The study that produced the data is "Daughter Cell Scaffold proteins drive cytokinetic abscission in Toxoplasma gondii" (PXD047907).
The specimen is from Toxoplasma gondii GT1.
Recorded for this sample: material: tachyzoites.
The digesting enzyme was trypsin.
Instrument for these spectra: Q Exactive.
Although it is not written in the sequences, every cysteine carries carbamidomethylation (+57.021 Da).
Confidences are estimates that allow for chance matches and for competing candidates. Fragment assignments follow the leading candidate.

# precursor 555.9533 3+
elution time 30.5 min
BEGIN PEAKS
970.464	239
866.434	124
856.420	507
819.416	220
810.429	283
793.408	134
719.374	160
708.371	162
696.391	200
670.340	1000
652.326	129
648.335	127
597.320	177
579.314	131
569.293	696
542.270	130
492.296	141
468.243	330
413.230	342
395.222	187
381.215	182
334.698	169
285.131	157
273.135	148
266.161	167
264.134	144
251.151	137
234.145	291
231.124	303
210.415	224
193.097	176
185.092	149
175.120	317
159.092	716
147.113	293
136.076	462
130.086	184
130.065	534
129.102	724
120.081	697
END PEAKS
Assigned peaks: 147.113 [y1 +K], 234.145 [y2 +S], 381.215 [y3 +F], 468.243 [y4 +S], 569.293 [y5 +T], 670.340 [y6 +T], 856.420 [y7 +W], 970.464 [y8 +N], 266.161 [b2 +KH], 413.230 [b3 +F], 597.320 [b5 +PS], 810.429 [b7 +VN], 129.102 [y1-H2O], 130.086 [y1-NH3], 652.326 [y6-H2O], 395.222 [b3-H2O], 185.092 [internal-PS], 120.081 [immonium F], 159.092 [immonium W]
Putative IDs: {"KHFPSVNWTTSFSK": 0.99}
Monoisotopic mass: 1664.8311 Da | Error: +4.2 ppm | Explained intensity: 63% | Bonds covered: 11 of 13 | Protein: H(+)-transporting two-sector ATPase (TGGT1_256970, S7WF08) | Neutral mass: 1664.838 Da